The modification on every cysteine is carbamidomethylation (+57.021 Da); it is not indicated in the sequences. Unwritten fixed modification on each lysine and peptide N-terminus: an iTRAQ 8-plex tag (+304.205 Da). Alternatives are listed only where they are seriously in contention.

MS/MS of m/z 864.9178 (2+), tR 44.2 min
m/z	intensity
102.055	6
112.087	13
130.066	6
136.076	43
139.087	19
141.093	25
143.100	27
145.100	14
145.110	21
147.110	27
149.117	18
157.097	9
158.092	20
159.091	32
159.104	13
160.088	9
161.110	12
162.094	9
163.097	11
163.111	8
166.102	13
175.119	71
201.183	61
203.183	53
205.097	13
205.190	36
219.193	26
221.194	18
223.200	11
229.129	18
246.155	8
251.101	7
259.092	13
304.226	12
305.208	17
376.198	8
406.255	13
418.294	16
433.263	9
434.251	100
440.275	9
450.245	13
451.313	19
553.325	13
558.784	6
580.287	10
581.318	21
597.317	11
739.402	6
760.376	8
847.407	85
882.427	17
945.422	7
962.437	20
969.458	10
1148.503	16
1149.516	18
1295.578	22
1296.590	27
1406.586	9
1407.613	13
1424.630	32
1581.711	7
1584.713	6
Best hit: Q[Deamidated]FWDSYFGFAR
Reliability: 99%
Molecular formula: C77[13C]7H109N18[15N]O21
Calculated monoisotopic mass: 1727.8251 Da
Precursor error: -2.3 ppm
Cleavages seen: 9 of 10
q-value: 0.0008
Protein match: Thylakoid-associated protein (MAE_21600, B0JFX7)
Fragment assignments: 175.119 y1 | 246.155 y2 | 450.245 y4 | 597.317 y5 | 760.376 y6 | 847.407 y7 | 962.437 y8 | 1148.503 y9 | 1295.578 y10 | 434.251 b1 | 581.318 b2 | 882.427 b4 | 969.458 b5 | 158.092 y1-NH3 | 229.129 y2-NH3 | 376.198 y3-NH3 | 580.287 y5-NH3 | 406.255 a1 | 553.325 a2 | 739.402 a3 | 205.097 int. FG | 251.101 int. SY | 112.087 R-NH3 immonium | 136.076 Y immonium | 159.091 W immonium | 1149.516 y9 iso1 | 1296.590 y10 iso1

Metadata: The biological source of the sample is Microcystis aeruginosa. Conditions of this sample: strain: FACHB-905; material: cells; medium: BG-11 with varied phosphorus; time: 7 days; mixed conditions: phosphorus 5.4 mg/L (2 replicates), 0.054 mg/L (3 replicates), 0 mg/L (3 replicates); fraction: SCX fraction 5. Digestion was done with trypsin. Peptides were fragmented with HCD and the spectra were recorded on Q Exactive HF.